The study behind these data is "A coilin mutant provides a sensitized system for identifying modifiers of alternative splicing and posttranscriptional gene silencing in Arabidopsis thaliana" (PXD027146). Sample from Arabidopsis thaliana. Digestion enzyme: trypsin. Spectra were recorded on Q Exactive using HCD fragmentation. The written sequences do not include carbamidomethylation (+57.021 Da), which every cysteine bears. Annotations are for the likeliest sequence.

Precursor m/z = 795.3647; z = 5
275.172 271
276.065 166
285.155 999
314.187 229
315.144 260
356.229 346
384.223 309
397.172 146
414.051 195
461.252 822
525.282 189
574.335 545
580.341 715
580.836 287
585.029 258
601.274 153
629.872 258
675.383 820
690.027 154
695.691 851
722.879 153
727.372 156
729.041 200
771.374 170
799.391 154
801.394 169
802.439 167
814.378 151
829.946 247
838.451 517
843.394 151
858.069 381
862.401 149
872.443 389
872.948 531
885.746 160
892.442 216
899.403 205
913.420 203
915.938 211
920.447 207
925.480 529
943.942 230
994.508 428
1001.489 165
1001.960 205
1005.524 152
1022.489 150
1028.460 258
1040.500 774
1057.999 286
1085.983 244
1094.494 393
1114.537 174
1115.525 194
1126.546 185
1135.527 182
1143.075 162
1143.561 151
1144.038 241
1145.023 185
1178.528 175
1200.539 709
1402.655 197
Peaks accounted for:
275.172  y2
285.155  b3
356.229  a4
384.223  b4
461.252  y3
574.335  y4
675.383  y5
838.451  y6
925.480  y7
1022.489  y8-H2O
1040.500  y8
1057.999  b19++
1114.537  b20++
1135.527  y21-NH3++
1143.075  b21++
1144.038  y21++
1200.539  y9
1402.655  y11
Plausible peptides:
#1 GLNVWDSFTHRFPEKGGADLGNGDTTCDSYTLWQK [90%]
Modified residues: only the fixed ones
Elemental formula: C175H254N48O57S
Backbone bonds with an ion: 15 of 34
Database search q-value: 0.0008
Order not shown by the fragments: G1-N3, W5-E14, K15-D19, N22-D24, Q34-K35